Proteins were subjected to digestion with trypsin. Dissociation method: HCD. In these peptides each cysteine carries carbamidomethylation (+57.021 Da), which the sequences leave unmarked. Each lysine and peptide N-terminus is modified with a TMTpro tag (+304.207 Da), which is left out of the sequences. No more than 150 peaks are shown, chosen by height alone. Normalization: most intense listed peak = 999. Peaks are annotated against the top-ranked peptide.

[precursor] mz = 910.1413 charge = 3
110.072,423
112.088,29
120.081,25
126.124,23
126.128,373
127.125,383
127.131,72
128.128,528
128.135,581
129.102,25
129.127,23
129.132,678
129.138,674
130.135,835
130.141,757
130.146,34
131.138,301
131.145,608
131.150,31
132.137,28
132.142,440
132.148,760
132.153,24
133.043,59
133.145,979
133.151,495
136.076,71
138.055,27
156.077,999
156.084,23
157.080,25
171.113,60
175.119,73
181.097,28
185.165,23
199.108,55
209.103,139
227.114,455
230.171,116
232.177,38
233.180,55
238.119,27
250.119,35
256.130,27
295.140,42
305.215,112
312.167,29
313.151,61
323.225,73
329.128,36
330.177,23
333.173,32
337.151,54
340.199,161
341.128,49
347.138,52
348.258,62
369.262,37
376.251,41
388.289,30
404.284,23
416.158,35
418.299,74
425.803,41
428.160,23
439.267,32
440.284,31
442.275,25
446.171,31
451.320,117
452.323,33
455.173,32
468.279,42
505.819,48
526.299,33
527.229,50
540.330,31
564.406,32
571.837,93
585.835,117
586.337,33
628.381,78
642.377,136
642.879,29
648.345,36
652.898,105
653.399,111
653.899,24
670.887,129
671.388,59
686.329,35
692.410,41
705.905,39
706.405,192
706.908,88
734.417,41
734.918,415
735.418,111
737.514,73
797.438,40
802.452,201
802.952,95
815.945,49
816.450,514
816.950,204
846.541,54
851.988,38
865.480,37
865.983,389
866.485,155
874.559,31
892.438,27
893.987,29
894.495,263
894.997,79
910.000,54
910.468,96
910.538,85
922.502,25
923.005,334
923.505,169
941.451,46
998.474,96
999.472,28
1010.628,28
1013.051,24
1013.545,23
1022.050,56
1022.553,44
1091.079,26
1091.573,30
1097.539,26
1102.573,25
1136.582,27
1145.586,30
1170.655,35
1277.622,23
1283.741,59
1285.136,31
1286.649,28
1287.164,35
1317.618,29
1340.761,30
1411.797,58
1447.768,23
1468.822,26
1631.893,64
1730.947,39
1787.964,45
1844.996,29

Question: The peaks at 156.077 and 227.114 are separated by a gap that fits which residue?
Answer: They sit 71.037 apart, and that matches alanine (A) (residue mass 71.037).

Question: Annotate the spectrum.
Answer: imm(H) 110.072 | reporter 126.124 | reporter 126.128 | reporter 127.125 | reporter 127.131 | reporter 128.128 | reporter 128.135 | reporter 129.127 | reporter 129.132 | reporter 129.138 | reporter 130.135 | reporter 130.141 | reporter 130.146 | reporter 131.138 | reporter 131.145 | reporter 131.150 | reporter 132.137 | reporter 132.142 | reporter 132.148 | reporter 132.153 | imm(C(cam)) 133.043 | reporter 133.145 | reporter 133.151 | imm(Y) 136.076 | y1 156.077 | y1+i 157.080 | int. IG 171.113 | int. PT-H2O 181.097 | int. PT 199.108 | y2-H2O 209.103 | y2 227.114 | int. GPT-H2O 238.119 | int. GPT 256.130 | cleaved tag 305.215 | int. GGPT 313.151 | int. CSV-H2O 329.128 | y3 340.199 | int. CSV 347.138 | b1^2 369.262 | int. GPTC 416.158 | b2^2 425.803 | y4 439.267 | int. PTCS 446.171 | b3^2 505.819 | y5 526.299 | b4^2 585.835 | b4^2+i 586.337 | b5^2 642.377 | b5^2+i 642.879 | b6^2 670.887 | b6^2+i 671.388 | y6 686.329 | b7^2 706.405 | b7^2+i 706.908 | b8^2 734.918 | b8^2+i 735.418 | b1 737.514 | b9^2 816.450 | b9^2+i 816.950 | b10^2 865.983 | b10^2+i 866.485 | b11^2 894.495 | b11^2+i 894.997 | b12^2 923.005 | b12^2+i 923.505 | y9 941.451 | y10 998.474 | y10+i 999.472 | b3 1010.628 | b14-H2O^2 1013.051 | b14-H2O^2+i 1013.545 | b14^2 1022.050 | b14^2+i 1022.553 | y11 1097.539 | b16-H2O^2 1136.582 | b16^2 1145.586 | b4 1170.655 | b5 1283.741 | y13 1317.618 | b6 1340.761 | b7 1411.797 | b8 1468.822 | b9 1631.893 | b10 1730.947 | b11 1787.964 | b12 1844.996

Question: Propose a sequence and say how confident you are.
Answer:
#1 KICCIGAGYVGGPTCSVIAH | 90%

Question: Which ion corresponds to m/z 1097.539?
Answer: m/z 1097.539 is due to y11, that is, the last 11 residues (VGGPTCSVIAH), charge 1+.

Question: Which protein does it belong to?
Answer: UDP-glucose 6-dehydrogenase (UGDH, O60701, Homo sapiens), residues 6 to 25.

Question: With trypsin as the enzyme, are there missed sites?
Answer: The enzyme failed to cut after K1, giving a count of 1.

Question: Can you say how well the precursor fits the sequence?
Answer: The computed m/z is 910.1458; the error is therefore -4.9 ppm.